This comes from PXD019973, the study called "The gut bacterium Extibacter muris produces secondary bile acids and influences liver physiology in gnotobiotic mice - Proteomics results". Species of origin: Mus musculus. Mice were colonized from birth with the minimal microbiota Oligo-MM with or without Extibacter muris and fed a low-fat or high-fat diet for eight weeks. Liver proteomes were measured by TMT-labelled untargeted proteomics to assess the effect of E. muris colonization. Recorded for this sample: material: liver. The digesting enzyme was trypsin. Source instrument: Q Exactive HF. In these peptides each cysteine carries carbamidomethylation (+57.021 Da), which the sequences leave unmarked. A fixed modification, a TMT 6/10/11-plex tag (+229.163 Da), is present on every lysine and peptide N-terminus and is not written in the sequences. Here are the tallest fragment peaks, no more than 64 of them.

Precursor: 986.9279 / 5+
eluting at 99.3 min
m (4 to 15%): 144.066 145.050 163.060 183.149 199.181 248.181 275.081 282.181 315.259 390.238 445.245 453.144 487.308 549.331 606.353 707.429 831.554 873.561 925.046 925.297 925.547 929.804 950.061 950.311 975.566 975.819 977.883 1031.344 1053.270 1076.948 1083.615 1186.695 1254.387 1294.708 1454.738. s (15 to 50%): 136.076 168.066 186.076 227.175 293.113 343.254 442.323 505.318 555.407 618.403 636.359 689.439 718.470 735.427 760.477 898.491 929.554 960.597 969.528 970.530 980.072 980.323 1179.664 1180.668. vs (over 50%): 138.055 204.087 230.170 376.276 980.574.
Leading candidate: not identified
Neutral mass: 4929.603 Da